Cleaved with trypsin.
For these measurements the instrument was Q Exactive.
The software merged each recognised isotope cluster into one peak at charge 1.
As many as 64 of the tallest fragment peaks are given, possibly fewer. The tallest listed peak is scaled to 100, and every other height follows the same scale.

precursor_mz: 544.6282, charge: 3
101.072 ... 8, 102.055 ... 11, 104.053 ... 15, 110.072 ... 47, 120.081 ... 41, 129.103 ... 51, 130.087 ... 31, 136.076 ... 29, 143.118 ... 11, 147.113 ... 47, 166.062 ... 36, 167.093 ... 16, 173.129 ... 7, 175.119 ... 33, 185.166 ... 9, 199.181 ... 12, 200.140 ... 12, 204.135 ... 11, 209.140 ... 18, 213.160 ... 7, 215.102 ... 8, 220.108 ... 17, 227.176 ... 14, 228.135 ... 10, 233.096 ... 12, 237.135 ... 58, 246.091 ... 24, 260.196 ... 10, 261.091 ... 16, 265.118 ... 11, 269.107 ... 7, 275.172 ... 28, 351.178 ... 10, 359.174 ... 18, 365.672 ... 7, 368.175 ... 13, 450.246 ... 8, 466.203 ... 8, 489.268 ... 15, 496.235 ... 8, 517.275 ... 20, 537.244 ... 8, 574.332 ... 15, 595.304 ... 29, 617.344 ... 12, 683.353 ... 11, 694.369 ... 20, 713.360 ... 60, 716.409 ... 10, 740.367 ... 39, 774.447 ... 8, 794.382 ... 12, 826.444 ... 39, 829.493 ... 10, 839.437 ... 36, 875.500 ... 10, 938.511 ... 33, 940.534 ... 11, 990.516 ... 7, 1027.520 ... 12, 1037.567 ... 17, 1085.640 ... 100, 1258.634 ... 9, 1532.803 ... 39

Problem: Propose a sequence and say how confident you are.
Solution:
1. VHMNLVVVGH[+57.0215]VDAGK - highly likely, 90%

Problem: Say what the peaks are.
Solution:
  237.135 b2
  129.103 y1-H2O
  147.113 y1
  110.072 immonium H
  740.367 y7
  1532.803 y14
  839.437 y8
  938.511 y9
  130.087 y1-NH3
  595.304 b5
  275.172 y3
  694.369 b6
  209.140 a2
  359.174 int MNL
  1037.567 y10
  104.053 immonium M
  489.268 y5
  368.175 b3
  204.135 y2
  683.353 y6
  351.178 int VGH[+57.0215]
  450.246 int VVGH[+57.0215]
  496.235 int HMNL
  466.203 int GH[+57.0215]VD

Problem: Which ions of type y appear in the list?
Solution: y1, y2, y3, y5, y6, y7, y8, y9, y10 and y14.